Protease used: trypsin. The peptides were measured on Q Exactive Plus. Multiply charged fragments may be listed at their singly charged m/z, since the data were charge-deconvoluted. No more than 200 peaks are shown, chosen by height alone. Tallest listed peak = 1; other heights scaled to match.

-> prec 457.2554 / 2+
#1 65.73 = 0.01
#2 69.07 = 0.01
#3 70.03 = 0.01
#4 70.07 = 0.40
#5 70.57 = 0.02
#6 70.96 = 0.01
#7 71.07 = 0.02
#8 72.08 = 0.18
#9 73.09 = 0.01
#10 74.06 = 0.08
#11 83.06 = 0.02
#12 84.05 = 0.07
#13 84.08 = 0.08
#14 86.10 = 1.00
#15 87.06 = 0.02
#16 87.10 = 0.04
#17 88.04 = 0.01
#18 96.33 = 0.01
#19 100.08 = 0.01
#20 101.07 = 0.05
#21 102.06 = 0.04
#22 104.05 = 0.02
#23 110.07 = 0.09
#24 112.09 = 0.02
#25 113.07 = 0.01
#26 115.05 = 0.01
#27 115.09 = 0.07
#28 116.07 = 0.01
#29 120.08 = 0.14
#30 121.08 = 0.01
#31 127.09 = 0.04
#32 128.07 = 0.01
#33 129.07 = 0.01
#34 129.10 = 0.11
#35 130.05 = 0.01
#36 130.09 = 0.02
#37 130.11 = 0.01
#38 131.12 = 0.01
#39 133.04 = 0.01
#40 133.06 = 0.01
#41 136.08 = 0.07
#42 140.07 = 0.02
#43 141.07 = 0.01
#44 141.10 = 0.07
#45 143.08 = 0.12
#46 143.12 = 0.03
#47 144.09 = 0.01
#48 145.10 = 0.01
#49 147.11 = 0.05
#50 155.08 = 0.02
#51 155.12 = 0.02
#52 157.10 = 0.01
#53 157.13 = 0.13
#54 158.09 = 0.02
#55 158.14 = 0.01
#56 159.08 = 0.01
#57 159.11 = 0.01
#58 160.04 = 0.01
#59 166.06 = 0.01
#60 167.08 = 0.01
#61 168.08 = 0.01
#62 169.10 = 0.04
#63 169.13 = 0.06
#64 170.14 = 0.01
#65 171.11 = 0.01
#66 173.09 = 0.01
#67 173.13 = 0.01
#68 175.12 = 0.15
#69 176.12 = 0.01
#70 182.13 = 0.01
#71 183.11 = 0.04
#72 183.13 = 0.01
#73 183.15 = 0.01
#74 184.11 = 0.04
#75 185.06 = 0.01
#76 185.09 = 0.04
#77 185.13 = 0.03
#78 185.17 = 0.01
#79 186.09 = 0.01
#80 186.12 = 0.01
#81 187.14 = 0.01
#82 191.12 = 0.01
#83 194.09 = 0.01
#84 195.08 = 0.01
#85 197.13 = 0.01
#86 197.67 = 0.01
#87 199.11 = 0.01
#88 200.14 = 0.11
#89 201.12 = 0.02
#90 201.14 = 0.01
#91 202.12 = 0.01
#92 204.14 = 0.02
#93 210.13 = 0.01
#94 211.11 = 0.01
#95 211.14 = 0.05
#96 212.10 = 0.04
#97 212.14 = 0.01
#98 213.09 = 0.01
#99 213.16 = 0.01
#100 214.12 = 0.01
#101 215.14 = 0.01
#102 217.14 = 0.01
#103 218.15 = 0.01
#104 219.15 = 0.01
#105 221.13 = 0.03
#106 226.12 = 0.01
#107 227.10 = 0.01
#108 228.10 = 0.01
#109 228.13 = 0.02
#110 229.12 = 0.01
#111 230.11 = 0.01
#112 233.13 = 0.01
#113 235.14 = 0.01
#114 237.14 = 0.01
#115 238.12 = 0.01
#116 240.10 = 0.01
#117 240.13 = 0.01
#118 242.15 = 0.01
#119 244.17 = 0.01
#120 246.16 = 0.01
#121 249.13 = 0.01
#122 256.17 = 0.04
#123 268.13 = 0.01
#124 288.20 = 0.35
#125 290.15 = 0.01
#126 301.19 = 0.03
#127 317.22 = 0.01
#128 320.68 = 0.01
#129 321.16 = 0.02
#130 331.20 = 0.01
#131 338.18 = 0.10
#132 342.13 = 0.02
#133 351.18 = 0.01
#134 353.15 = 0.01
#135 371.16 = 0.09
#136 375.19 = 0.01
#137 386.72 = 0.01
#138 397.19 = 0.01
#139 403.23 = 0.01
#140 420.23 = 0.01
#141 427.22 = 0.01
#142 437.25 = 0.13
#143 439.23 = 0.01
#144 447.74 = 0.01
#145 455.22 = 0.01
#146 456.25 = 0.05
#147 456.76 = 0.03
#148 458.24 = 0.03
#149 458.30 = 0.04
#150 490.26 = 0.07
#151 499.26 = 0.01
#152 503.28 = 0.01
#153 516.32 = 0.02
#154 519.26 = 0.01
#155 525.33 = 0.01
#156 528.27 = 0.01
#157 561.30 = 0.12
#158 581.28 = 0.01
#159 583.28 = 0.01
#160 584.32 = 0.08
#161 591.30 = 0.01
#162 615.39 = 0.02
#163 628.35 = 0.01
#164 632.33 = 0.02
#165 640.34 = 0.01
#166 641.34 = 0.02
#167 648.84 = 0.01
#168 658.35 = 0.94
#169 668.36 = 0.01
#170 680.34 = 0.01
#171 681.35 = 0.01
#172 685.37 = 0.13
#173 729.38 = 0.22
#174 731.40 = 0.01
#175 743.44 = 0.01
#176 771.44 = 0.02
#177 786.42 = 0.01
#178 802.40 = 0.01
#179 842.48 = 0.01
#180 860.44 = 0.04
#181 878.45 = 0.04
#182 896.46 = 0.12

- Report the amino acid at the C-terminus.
  R = arginine.

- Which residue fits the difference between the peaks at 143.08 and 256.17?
  The spacing comes out at 113.09. That corresponds to leucine or isoleucine (L/I), residue mass 113.08.

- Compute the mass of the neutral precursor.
  With 1.00728 as the proton mass, (m/z − 1.00728) × 2 = 912.496 Da.

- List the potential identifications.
  AALPASDIR
Reliability: probable

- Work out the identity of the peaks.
  86.10  immonium L/I
658.35  y6
70.07  immonium P
288.20  y2
175.12  y1
157.13  internal AL-CO
143.08  b2
561.30  y5
371.16  internal PASD
115.09  a2
490.26  y4
141.10  internal PA-CO
211.14  internal LP
256.17  b3
169.10  internal PA
87.10  immonium L/I 13C
185.13  internal AL
201.12  internal DI-CO
158.09  y1-NH3
771.44  y7
71.07  immonium P 13C
112.09  immonium R-NH3
320.68  y6-H2O²⁺
403.23  y3
183.15  internal LP-CO
88.04  immonium D
229.12  internal DI
159.08  internal AS
158.14  internal AL-CO 13C
141.07  internal AS-H2O
144.09  b2 13C
640.34  y6-H2O
176.12  y1 13C

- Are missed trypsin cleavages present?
  None present.

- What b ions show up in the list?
  b2 and b3.

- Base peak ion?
  mz=86.10; ion=immonium L/I; description=the immonium ion of leucine or isoleucine

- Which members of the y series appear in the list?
  y1, y2, y3, y4, y5, y6 and y7.